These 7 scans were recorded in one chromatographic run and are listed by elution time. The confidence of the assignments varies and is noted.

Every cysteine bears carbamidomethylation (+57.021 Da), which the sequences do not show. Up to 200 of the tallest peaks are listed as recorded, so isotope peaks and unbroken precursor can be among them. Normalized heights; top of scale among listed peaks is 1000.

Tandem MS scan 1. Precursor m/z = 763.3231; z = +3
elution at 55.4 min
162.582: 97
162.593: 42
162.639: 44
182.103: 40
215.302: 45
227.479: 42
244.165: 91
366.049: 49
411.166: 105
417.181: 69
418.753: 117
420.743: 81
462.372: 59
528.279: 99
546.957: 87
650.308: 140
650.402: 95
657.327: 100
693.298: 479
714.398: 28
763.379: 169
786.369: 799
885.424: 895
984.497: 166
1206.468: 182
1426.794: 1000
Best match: KQDGVEEVVNDSGAS(ph)PNAS(ph)PK, probability 75%; alternatively KQDGVEEVVNDS(ph)GASPNAS(ph)PK, probability 15%
Too few site-determining ions to place the modification firmly.
Source protein: Beta-adducin-like (LOC113048732, A0A6P6K2D1) | Position in protein: 547-567
Annotated peaks for the leading candidate:
| m/z | ion |
|---|---|
| 244.165 | y2 |
| 411.166 | y3 |
| 417.181 | y8-H3PO4^2 |
| 528.279 | b5 |
| 657.327 | b6 |
| 693.298 | y6 |
| 786.369 | b7 |
| 885.424 | b8 |
| 984.497 | b9 |
| 1206.468 | y12-H3PO4 |

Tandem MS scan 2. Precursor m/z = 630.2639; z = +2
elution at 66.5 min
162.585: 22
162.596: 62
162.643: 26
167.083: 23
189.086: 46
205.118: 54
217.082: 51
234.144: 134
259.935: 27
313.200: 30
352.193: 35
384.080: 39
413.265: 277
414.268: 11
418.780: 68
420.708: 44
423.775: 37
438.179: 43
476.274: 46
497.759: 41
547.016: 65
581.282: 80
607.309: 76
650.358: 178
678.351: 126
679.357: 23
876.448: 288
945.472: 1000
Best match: SES(ph)PTAMLESK, probability 98%
Monoisotopic mass: 1258.5152 Da | Mass error: -1.6 ppm | Backbone bonds with an ion: 6 of 10 | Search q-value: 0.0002
Annotated peaks:
| m/z | ion |
|---|---|
| 189.086 | a2 |
| 217.082 | b2 |
| 234.144 | y2 |
| 384.080 | b3 |
| 476.274 | y4 |
| 581.282 | precursor-H3PO4^2 |
| 607.309 | y5 |
| 678.351 | y6 |
| 679.357 | y6 iso1 |
| 876.448 | y8 |
| 945.472 | y9-H3PO4 |

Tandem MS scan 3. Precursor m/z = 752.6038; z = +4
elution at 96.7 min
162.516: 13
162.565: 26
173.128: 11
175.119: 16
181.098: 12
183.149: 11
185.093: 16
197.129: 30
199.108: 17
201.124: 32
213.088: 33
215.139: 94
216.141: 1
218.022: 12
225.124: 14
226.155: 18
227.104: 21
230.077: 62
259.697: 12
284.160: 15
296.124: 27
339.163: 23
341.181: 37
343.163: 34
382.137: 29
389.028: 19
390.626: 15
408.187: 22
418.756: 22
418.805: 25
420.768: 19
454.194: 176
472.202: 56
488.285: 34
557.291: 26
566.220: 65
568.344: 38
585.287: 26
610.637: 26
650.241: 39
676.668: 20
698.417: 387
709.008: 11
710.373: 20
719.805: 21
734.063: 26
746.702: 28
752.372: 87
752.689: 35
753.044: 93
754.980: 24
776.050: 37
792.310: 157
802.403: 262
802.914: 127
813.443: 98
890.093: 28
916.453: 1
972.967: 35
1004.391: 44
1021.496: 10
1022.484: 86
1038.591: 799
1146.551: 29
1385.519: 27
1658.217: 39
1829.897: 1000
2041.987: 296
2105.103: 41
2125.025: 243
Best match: ELNDISLT(ph)PDPEPSHEDPKDPIAIER, probability 65%; alternatively ELNDIS(ph)LTPDPEPSHEDPKDPIAIER, probability 35%
Too few site-determining ions to place the modification firmly.
Source protein: Protein RUFY3 isoform X4 (rufy3, A0A6P6K7N9) | Position in protein: 44-69
Annotated peaks for the leading candidate:
| m/z | ion |
|---|---|
| 173.128 | internal IS-CO |
| 175.119 | y1 |
| 185.093 | internal PS |
| 199.108 | internal PE-CO |
| 201.124 | internal IS |
| 213.088 | internal PD |
| 215.139 | a2 |
| 216.141 | a2 iso1 |
| 225.124 | b2-H2O |
| 226.155 | internal PK |
| 227.104 | internal PE |
| 230.077 | internal ND |
| 339.163 | b3-H2O |
| 341.181 | internal DPK |
| 343.163 | internal LND |
| 382.137 | internal SLT(ph) |
| 454.194 | b4-H2O |
| 472.202 | b4 |
| 488.285 | y4 |
| 557.291 | a5 |
| 566.220 | internal PSHED |
| 585.287 | b5 |
| 610.637 | y16^3 |
| 698.417 | y6 |
| 802.403 | y14^2 |
| 813.443 | y7 |
| 972.967 | y17^2 |
| 1021.496 | y18^2 |
| 1038.591 | y9 |
| 1829.897 | y16 |
| 2041.987 | y18 |
| 2125.025 | y19-H3PO4 |

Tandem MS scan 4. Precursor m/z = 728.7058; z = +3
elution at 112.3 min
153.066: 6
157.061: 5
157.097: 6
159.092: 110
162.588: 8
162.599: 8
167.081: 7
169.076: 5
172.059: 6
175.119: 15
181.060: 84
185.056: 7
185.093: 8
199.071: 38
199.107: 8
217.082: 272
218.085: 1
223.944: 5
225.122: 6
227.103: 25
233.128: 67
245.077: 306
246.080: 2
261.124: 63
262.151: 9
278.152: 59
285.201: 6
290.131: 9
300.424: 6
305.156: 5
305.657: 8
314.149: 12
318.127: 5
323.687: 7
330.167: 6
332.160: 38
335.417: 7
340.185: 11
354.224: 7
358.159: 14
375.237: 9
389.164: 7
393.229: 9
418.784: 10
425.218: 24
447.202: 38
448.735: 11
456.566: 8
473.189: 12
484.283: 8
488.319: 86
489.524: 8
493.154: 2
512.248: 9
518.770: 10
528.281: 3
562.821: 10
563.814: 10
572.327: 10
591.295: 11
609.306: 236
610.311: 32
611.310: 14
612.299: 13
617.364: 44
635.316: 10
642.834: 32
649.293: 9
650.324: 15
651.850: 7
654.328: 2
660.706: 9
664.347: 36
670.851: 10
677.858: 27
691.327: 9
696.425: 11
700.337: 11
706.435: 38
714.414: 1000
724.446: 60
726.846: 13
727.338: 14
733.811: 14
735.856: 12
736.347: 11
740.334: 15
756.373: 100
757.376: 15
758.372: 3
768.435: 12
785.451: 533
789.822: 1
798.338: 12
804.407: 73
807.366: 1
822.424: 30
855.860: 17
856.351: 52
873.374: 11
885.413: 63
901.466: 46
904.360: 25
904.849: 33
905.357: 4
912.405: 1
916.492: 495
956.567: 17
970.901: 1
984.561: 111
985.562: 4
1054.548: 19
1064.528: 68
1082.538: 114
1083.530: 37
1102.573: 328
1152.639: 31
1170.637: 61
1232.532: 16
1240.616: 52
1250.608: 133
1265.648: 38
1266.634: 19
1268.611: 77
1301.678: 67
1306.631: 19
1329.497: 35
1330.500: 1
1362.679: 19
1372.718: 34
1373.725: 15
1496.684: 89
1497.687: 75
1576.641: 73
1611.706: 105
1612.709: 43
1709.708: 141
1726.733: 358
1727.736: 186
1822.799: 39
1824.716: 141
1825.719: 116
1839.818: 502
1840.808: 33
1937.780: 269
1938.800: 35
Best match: RKS(ph)LVGTPYWMAPELISR, probability 85%; alternatively RKSLVGT(ph)PYWMAPELISR, probability 10%
Too few site-determining ions to place the modification firmly.
Monoisotopic mass: 2183.0962 Da | Mass error: -0.3 ppm | Backbone bonds with an ion: 13 of 17 | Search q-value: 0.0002
Annotated peaks for the leading candidate:
| m/z | ion |
|---|---|
| 157.097 | internal VG |
| 159.092 | W immonium |
| 175.119 | y1 |
| 199.107 | internal TP |
| 227.103 | internal PE |
| 233.128 | internal PY-CO |
| 261.124 | internal PY |
| 262.151 | y2 |
| 285.201 | b2 |
| 290.131 | internal WM-CO |
| 318.127 | internal WM |
| 340.185 | internal PEL |
| 354.224 | b3-H3PO4 |
| 375.237 | y3 |
| 389.164 | internal WMA |
| 393.229 | y7^2 |
| 447.202 | internal PYW |
| 488.319 | y4 |
| 617.364 | y5 |
| 664.347 | b5 |
| 691.327 | b11-H2O^2 |
| 700.337 | b11^2 |
| 714.414 | y6 |
| 724.446 | b7-H3PO4 |
| 726.846 | b12-H2O^2 |
| 735.856 | b12^2 |
| 768.435 | y7-NH3 |
| 785.451 | y7 |
| 804.407 | b7-H2O |
| 822.424 | b7 |
| 901.466 | b8-H2O |
| 916.492 | y8 |
| 984.561 | b9-H3PO4 |
| 985.562 | b9-H3PO4 iso1 |
| 1054.548 | a9 |
| 1064.528 | b9-H2O |
| 1082.538 | b9 |
| 1102.573 | y9 |
| 1170.637 | b10-H3PO4 |
| 1240.616 | a10 |
| 1250.608 | b10-H2O |
| 1265.648 | y10 |
| 1268.611 | b10 |
| 1301.678 | b11-H3PO4 |
| 1362.679 | y11 |
| 1372.718 | b12-H3PO4 |
| 1373.725 | b12-H3PO4 iso1 |

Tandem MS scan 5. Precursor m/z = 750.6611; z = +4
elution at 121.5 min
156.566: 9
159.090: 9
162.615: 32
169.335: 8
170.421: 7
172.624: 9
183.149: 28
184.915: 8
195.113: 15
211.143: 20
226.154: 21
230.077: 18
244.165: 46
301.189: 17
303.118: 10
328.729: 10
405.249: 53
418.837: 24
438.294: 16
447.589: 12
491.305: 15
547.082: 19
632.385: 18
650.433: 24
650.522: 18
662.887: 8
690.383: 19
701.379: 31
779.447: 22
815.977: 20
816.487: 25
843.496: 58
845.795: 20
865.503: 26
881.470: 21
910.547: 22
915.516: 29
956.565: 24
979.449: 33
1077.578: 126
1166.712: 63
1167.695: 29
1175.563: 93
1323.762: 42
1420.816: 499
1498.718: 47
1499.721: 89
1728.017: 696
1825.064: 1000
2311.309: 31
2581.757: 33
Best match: AAS(ph)LEKADIPVPPPLPPPTLPKPSVYPK, probability 90%
Monoisotopic mass: 2998.6184 Da | Mass error: -1.1 ppm | Backbone bonds with an ion: 9 of 27 | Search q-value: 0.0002 | Source protein: Protein piccolo (pcloa, A0A6P6MH76) | Position in protein: 2331-2358
Annotated peaks:
| m/z | ion |
|---|---|
| 183.149 | internal IP-CO |
| 195.113 | internal PP |
| 211.143 | internal IP |
| 226.154 | y2-H2O |
| 244.165 | y2 |
| 405.249 | internal PPPL |
| 690.383 | y6 |
| 815.977 | y15^2 |
| 881.470 | b9-H3PO4 |
| 915.516 | y8 |
| 979.449 | b9 |
| 1077.578 | b11-H3PO4 |
| 1175.563 | b11 |
| 1323.762 | y12 |
| 1420.816 | y13 |
| 1728.017 | y16 |
| 1825.064 | y17 |

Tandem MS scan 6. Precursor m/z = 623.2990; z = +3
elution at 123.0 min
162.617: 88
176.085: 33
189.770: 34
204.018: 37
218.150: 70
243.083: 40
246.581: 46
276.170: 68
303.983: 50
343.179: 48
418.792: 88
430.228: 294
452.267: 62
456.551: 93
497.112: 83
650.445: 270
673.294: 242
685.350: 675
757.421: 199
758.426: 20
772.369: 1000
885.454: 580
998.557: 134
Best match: AS(ph)GQAFEVILSPSAPDAK, probability 90%
Monoisotopic mass: 1866.8765 Da | Mass error: -0.7 ppm | Backbone bonds with an ion: 5 of 17 | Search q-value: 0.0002 | Source protein: Stathmin (LOC113116145, A0A6P6R2A7) | Position in protein: 16-33
Annotated peaks:
| m/z | ion |
|---|---|
| 218.150 | y2 |
| 343.179 | y7^2 |
| 430.228 | y4 |
| 673.294 | b7-H3PO4 |
| 685.350 | y7 |
| 885.454 | y9 |
| 998.557 | y10 |

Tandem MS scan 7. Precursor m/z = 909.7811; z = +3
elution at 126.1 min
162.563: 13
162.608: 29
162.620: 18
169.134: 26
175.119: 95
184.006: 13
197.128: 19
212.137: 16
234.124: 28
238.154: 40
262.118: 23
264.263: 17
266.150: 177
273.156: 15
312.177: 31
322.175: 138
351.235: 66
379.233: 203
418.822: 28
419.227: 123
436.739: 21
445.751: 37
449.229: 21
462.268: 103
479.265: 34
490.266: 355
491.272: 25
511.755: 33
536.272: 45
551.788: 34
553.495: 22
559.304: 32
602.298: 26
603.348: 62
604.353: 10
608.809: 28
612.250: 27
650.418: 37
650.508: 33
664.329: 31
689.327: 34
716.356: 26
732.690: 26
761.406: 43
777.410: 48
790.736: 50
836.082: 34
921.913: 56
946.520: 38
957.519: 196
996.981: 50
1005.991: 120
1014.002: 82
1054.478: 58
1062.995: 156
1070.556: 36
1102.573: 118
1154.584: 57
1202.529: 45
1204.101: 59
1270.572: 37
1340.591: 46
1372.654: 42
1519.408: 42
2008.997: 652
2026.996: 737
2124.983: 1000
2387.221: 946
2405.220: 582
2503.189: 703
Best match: (pyro)-QIPPALPVSGNLSSS(ph)NPDLLQSHHR, probability 40%; alternatively (pyro)-QIPPALPVSGNLSS(ph)SNPDLLQSHHR, probability 25%; alternatively (pyro)-QIPPALPVSGNLS(ph)SSNPDLLQSHHR, probability 15%; alternatively (pyro)-QIPPALPVS(ph)GNLSSSNPDLLQSHHR, probability 10%
Too few site-determining ions to place the modification firmly.
Annotated peaks for the leading candidate:
| m/z | ion |
|---|---|
| 175.119 | y1 |
| 197.128 | a2 |
| 266.150 | internal PPA |
| 312.177 | y2 |
| 322.175 | b3 |
| 379.233 | internal IPPA |
| 419.227 | b4 |
| 436.739 | y7-H2O^2 |
| 445.751 | y7^2 |
| 449.229 | y3 |
| 462.268 | a5 |
| 490.266 | b5 |
| 491.272 | b5 iso1 |
| 536.272 | y4 |
| 551.788 | y9^2 |
| 603.348 | b6 |
| 604.353 | b6 iso1 |
| 608.809 | y10^2 |
| 664.329 | y5 |
| 777.410 | y6 |
| 1014.002 | y19-H3PO4^2 |
| 1054.478 | y19-NH3^2 |
| 1062.995 | y19^2 |
| 1070.556 | y20-H3PO4^2 |
| 1102.573 | y9 |
| 1154.584 | y22-H3PO4^2 |
| 1372.654 | y12-H3PO4 |
| 2026.996 | y19-H3PO4 |
| 2124.983 | y19 |
| 2405.220 | y23-H3PO4 |
| 2503.189 | y23 |

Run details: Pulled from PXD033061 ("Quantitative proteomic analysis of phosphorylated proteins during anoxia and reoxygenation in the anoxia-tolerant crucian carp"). The specimen is from Carassius carassius. The proteins had been digested by trypsin. Recorded on Q Exactive.